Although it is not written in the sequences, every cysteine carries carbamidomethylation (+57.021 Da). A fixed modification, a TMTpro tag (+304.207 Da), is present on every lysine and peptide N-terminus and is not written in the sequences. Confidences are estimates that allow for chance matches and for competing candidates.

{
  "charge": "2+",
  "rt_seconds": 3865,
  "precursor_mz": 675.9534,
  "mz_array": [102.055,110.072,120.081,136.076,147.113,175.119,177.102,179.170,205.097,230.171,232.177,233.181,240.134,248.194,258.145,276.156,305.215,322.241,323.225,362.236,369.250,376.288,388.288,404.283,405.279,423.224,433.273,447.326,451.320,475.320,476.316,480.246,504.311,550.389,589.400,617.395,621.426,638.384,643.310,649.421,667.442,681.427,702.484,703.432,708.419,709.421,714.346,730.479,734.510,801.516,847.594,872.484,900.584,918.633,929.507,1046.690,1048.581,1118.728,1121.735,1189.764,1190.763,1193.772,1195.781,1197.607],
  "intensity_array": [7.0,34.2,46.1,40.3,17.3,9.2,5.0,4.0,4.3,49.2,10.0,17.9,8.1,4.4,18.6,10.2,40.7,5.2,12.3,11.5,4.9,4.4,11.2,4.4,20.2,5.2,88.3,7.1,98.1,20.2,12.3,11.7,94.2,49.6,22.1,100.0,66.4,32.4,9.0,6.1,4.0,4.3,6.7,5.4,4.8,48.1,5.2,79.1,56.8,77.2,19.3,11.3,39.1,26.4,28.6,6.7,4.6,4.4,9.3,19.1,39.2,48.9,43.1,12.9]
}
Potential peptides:
1) QAILAVK (favoured)
2) QALLAVK (outside chance)
Neutral mass: 1349.892 Da
Ions assigned, taking the likeliest candidate: y(1) +K at 451.320, y(2) +V at 550.389, y(3) +A at 621.426, y(4) +L at 734.510, y(5) +I at 847.594, y(6) +A at 918.633, b(1) +Q at 433.273, b(2) +A at 504.311, b(3) +I at 617.395, b(4) +L at 730.479, b(5) +A at 801.516, b(6) +V at 900.584, a(1) at 405.279, a(2) at 476.316, a(3) at 589.400, a(4) at 702.484, parent-17(2+) at 667.442, int(AILA) at 369.250, intact tag at 305.215

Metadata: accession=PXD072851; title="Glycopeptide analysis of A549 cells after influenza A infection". The sample: organism: Homo sapiens; influenza A virus; strain: A549; material: cells; fraction: F13. The protein sample was treated with trypsin for digestion. The data were collected using HCD fragmentation.